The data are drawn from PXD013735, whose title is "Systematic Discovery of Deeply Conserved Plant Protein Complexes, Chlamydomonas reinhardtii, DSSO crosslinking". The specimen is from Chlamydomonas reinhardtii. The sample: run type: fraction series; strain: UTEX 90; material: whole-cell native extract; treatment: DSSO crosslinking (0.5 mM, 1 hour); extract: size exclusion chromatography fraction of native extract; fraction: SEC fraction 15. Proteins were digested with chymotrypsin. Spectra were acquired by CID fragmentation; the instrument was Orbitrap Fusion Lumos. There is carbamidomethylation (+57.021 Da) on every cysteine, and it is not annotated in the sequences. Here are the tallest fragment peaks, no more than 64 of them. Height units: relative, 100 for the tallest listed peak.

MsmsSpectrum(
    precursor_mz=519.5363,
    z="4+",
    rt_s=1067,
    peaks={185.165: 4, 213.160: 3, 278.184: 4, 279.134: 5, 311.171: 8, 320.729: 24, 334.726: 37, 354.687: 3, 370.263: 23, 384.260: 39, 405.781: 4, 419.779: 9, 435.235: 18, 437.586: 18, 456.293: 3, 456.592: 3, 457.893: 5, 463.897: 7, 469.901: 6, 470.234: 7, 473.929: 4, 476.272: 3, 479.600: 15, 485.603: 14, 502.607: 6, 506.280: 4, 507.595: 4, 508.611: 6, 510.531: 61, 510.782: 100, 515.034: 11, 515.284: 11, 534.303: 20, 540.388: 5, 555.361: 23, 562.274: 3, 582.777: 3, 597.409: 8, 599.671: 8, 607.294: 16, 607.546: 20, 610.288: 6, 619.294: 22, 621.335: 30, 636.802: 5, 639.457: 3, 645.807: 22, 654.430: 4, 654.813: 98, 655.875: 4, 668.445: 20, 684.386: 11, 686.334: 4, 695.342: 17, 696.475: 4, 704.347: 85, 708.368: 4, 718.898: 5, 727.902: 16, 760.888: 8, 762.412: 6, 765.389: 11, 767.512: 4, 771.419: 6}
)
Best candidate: AGKKAVIVANKDDGSSVRPY (confidence 99%)
PTMs: none
Molecular formula: C90H151N27O29
Calculated monoisotopic mass: 2074.1171 Da
Mass error: -0.5 ppm
Explained intensity: 66%
Taxon: Chlamydomonas reinhardtii
Order not shown by the fragments: A1-A5, K11-D13, P19-Y20
Assignments: [(654.813, "y12++"), (704.347, "y13++"), (384.260, "b8++"), (334.726, "b7++"), (621.335, "y5"), (555.361, "b6"), (619.294, "y11++"), (645.807, "y12-H2O++"), (668.445, "b7"), (534.303, "y4"), (437.586, "b13+++"), (435.235, "y3"), (695.342, "y13-H2O++"), (727.902, "b15++"), (485.603, "b15+++"), (515.034, "parent-H2O++++"), (684.386, "b14++"), (515.284, "parent-NH3++++"), (765.389, "y7"), (419.779, "b9++"), (760.888, "y14++"), (599.671, "b18+++"), (311.171, "y5++"), (470.234, "y13+++ M+1"), (469.901, "y13+++"), (771.419, "b16++"), (610.288, "y11-H2O++"), (762.412, "b16-H2O++"), (279.134, "y2"), (718.898, "b15-H2O++"), (507.595, "y14+++"), (708.368, "y6"), (278.184, "b6++"), (767.512, "b8"), (655.875, "b13++"), (185.165, "internal-VI-CO"), (354.687, "y6++"), (213.160, "internal-VI"), (456.592, "b14+++"), (562.274, "y10++"), (456.293, "b5")]